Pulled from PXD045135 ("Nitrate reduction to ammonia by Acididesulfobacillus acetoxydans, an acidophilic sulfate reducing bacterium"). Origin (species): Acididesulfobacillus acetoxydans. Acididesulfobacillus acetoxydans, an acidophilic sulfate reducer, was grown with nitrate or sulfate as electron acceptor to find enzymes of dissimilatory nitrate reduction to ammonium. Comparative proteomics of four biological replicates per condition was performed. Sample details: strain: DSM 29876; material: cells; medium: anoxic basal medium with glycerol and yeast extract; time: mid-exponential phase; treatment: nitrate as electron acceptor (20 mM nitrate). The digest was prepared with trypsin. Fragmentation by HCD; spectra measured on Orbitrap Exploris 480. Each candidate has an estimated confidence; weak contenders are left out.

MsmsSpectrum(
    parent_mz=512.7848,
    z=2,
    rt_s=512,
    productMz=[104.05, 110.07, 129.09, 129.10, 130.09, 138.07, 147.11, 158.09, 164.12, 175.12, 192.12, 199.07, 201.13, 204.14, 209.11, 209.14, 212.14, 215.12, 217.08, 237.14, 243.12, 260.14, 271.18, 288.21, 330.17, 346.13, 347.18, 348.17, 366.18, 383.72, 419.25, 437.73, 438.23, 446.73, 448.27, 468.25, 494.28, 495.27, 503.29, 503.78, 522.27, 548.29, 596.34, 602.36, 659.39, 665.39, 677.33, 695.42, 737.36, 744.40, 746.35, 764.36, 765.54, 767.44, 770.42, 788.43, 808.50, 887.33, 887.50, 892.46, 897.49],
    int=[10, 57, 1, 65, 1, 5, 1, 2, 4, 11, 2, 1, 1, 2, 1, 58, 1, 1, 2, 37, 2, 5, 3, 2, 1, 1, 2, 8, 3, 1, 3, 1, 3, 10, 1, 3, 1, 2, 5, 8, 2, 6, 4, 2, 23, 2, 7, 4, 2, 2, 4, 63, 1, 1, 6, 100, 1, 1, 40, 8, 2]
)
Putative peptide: HVEGVTNLR
Reliability: 99%
Mods: none
Molecular formula: C43H73N15O14
Monoisotopic mass: 1023.5461 Da
Explained intensity: 60%
Backbone bonds with an ion: 7 of 8
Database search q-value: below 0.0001
Protein match: CheW-like domain protein (DEACI_0274, A0A8S0WHX1)
Protein positions: 41-49
Organism: Acididesulfobacillus acetoxydans
Observed mass: 1023.555 Da
Marked peaks:
ion	m/z
imm(H)	110.07
y1-NH3	158.09
y1	175.12
int(VT)	201.13
a2	209.14
b2	237.14
y2-NH3	271.18
y2	288.21
b3-H2O	348.17
b3	366.18
a5	494.28
precursor-H2O++	503.78
b5	522.27
y5	602.36
y6	659.39
b7	737.36
y7-H2O	770.42
y7	788.43
y8	887.50